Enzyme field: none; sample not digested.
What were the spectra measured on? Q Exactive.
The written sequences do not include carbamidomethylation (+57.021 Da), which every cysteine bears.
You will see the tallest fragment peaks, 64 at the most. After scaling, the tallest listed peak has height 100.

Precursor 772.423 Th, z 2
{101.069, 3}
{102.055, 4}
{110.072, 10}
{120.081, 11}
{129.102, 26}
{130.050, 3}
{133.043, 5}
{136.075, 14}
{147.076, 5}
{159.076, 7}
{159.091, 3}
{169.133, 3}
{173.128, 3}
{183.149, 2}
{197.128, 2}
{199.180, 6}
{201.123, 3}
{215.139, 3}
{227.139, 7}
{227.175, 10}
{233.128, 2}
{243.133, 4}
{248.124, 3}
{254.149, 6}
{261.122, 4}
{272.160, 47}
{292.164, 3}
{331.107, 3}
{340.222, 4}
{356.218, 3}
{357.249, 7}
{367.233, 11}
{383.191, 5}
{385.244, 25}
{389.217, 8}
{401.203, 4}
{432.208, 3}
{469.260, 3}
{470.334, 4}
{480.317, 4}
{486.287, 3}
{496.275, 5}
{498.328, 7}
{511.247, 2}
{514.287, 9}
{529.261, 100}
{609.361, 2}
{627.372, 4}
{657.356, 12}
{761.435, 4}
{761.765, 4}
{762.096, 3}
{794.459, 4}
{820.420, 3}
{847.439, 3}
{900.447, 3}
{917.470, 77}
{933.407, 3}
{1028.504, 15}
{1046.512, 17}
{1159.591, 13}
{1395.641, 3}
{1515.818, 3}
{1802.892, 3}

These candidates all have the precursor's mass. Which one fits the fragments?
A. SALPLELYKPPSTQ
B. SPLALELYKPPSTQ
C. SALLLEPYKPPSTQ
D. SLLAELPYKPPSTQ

Chosen: C (SALLLEPYKPPSTQ).

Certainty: high, 99%
Fragment ions: 529.261 y5, 917.470 y8, 272.160 b3, 385.244 b4, 1046.512 y9, 1028.504 y9-H2O, 136.075 imm(Y), 1159.591 y10, 657.356 y6, 367.233 b4-H2O, 227.175 LL internal, 389.217 PYK internal, 159.076 b2, 357.249 a4, 498.328 b5, 199.180 LL-CO internal, 254.149 b3-H2O, 383.191 PPST internal, 147.076 y1, 102.055 imm(E), 470.334 a5, 627.372 b6, 243.133 LE internal, 480.317 b5-H2O, 261.122 PY internal, 820.420 y7, 292.164 YK internal, 248.124 y2, 900.447 y8-NH3, 356.218 LLE internal, 432.208 y4, 130.050 y1-NH3, 215.139 LE-CO internal, 233.128 PY-CO internal, 609.361 b6-H2O, 511.247 y5-H2O